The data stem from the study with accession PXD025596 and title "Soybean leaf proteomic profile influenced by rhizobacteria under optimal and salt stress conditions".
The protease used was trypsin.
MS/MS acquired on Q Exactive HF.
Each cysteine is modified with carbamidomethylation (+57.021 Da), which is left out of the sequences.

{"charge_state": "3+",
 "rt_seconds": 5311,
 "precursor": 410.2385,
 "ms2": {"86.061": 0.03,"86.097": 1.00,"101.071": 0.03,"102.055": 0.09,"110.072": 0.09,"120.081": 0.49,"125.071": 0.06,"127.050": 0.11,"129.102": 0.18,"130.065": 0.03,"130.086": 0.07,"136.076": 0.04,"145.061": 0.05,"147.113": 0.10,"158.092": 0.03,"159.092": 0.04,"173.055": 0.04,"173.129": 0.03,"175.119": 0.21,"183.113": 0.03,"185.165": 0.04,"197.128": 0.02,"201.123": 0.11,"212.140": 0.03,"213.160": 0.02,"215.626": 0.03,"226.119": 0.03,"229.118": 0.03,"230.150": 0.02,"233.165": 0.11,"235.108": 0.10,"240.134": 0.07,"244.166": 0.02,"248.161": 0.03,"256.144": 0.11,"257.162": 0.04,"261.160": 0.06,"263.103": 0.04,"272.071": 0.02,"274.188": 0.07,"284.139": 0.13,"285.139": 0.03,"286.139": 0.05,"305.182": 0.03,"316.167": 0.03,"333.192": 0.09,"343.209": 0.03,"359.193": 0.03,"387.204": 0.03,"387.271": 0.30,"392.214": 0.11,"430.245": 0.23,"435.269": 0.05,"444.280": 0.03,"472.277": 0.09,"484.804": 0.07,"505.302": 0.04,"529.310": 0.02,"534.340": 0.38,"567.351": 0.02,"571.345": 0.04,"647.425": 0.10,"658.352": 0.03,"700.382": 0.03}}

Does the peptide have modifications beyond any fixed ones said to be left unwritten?
Nope.

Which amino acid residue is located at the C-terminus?
Lysine, K.

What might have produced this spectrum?
KTELVEVPWK [90%]

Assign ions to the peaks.
imm L/I (86.097); imm E (102.055); y1-H2O (129.102); y1-NH3 (130.086); y1 (147.113); imm W (159.092); b2-H2O (212.140); y3^2 (215.626); b2 (230.150); y2-NH3 (316.167); y2 (333.192); b3 (359.193); y3 (430.245); a4 (444.280); b4 (472.277); y4 (529.310); b5 (571.345); y5 (658.352); b6 (700.382)

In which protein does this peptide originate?
AMP-dependent synthetase/ligase domain-containing protein (LOC100803126, K7N1D8), residues 76 to 85 (other genes whose proteins hold it: 1).

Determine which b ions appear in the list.
b2, b3, b4, b5 and b6.